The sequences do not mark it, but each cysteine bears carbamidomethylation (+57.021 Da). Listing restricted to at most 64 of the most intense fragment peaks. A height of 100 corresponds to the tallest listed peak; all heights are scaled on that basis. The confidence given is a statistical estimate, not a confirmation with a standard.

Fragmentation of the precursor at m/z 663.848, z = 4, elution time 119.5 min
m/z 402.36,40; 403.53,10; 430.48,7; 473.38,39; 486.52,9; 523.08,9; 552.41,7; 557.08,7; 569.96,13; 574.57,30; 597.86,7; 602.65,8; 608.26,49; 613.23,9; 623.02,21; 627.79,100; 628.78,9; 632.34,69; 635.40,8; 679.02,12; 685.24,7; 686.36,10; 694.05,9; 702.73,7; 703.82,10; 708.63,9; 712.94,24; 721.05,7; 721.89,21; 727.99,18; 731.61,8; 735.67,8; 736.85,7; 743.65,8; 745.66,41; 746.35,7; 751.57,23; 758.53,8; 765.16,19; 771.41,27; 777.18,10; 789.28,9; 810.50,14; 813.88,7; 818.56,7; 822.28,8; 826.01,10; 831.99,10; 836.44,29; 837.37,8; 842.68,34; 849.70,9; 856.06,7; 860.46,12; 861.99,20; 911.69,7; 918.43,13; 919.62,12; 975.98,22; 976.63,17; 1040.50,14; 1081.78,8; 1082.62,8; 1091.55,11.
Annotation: [(402.36, "y3"), (473.38, "y4"), (574.57, "y5"), (818.56, "y7"), (552.41, "b6"), (918.43, "b17(2+)"), (975.98, "b18(2+)"), (1040.50, "b19(2+)"), (694.05, "b19(3+)"), (602.65, "b12-H2O(2+)"), (1081.78, "b20-H2O(2+)"), (403.53, "y3+i")]
Possible sequences:
- AGPVQVLVVKDDHSFELDETALNR, 0.90
Calculated mass: 2651.3555 Da
Matched intensity: 20%
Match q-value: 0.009
Measured neutral mass: 2651.363 Da

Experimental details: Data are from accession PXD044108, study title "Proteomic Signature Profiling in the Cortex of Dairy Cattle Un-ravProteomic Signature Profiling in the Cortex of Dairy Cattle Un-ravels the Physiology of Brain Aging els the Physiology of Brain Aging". The sample was prepared from Bos taurus. Sample conditions: material: brain cortex; health: healthy; treatment: adult (7-12 years). Digest: trypsin. These are CID spectra acquired on LTQ Orbitrap. Fragment tolerance: 0.5 m/z.